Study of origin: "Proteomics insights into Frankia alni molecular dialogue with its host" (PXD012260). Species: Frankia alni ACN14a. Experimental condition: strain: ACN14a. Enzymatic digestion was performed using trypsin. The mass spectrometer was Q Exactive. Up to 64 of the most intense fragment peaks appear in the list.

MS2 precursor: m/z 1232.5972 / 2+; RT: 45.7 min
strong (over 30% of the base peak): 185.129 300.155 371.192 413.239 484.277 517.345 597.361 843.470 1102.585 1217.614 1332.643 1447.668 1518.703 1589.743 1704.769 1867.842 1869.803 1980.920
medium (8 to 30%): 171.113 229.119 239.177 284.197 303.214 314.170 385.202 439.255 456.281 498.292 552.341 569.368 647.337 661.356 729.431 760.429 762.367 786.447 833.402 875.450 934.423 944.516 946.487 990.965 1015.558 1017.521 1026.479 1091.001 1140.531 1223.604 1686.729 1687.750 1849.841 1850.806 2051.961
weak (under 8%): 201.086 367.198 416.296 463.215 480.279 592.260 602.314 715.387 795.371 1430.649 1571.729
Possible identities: {"IAVEALYDAADDDSATGGPDTIRK": "almost certain, 99%"}
Formula: C104H166N28O41
Intensity explained: 84%
Bond coverage: 20 of 23
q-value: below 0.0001
Taxon: Frankia alni
Precursor neutral mass: 2463.180 Da
Explained peaks: 303.214 -> y2; 416.296 -> y3; 517.345 -> y4; 729.431 -> y6; 786.447 -> y7; 843.470 -> y8; 944.516 -> y9; 1015.558 -> y10; 1102.585 -> y11; 1217.614 -> y12; 1332.643 -> y13; 1447.668 -> y14; 1518.703 -> y15; 1589.743 -> y16; 795.371 -> y16^2+; 1704.769 -> y17; 1867.842 -> y18; 934.423 -> y18^2+; 1980.920 -> y19; 990.965 -> y19^2+; 2051.961 -> y20; 1026.479 -> y20^2+; 1091.001 -> y21^2+; 1140.531 -> y22^2+; 185.129 -> b2; 284.197 -> b3; 413.239 -> b4; 484.277 -> b5; 597.361 -> b6; 760.429 -> b7; 875.450 -> b8; 946.487 -> b9; 1017.521 -> b10; 1430.649 -> y14-NH3; 1571.729 -> y16-H2O; 1687.750 -> y17-NH3; 1850.806 -> y18-NH3; 456.281 -> a5; 569.368 -> a6; 171.113 -> internal AV; 201.086 -> internal EA; 229.119 -> internal VE; 300.155 -> internal AVE; 314.170 -> internal EAL; 371.192 -> internal AVEA